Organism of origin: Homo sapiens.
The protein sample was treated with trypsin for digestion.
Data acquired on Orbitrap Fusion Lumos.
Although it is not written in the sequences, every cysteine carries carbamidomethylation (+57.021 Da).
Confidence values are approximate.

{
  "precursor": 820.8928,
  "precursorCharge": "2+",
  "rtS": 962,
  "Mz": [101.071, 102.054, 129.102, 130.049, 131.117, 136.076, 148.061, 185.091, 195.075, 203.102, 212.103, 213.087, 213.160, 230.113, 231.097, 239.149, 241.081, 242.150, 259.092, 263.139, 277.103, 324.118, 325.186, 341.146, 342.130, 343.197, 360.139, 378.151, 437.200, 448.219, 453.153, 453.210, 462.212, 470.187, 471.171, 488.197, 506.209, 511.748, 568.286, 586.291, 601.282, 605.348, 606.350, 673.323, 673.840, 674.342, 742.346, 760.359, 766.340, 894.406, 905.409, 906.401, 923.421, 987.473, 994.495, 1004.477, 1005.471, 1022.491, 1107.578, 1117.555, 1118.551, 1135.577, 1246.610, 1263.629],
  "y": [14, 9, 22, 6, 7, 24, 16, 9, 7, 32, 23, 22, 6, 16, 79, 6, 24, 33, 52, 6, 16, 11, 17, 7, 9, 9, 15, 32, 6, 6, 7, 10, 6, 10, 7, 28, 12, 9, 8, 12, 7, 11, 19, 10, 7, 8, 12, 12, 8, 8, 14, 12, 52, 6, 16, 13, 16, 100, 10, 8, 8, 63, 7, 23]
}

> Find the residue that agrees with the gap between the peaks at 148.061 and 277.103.
Difference 129.042, in line with glutamate (E) (residue mass 129.043).

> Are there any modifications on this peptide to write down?
Nope.

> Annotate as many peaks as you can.
148.06	y1
277.10	y2
378.15	y3
506.21	y4
586.29	b6
673.32	b7
760.36	b8
923.42	b9
462.21	b9++
1022.49	b10
511.75	b10++
1135.58	b11
568.29	b11++
1263.63	b12
130.05	y1-H2O
259.09	y2-H2O
360.14	y3-H2O
488.20	y4-H2O
601.28	y5-H2O
239.15	b2-H2O
742.35	b8-H2O
905.41	b9-H2O
906.40	b9-NH3
453.21	b9-H2O++
1004.48	b10-H2O
1005.47	b10-NH3
1117.56	b11-H2O
1118.55	b11-NH3
1246.61	b12-NH3
673.84	b13-H2O++
994.50	a10
1107.58	a11
203.10	int. TE-CO
212.10	int. QT-H2O
213.09	int. TE-H2O
213.16	int. VL
230.11	int. QT
231.10	int. TE
242.15	int. LQ
263.14	int. YV
325.19	int. LQT-H2O
343.20	int. LQT
437.20	int. SSYV
101.07	imm(Q)
102.05	imm(E)
136.08	imm(Y)
674.34	b13-H2O++ isotope

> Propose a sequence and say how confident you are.
KQGGSQSSYVLQTEE
Certainty: 99%
Lower-ranked matches: none in contention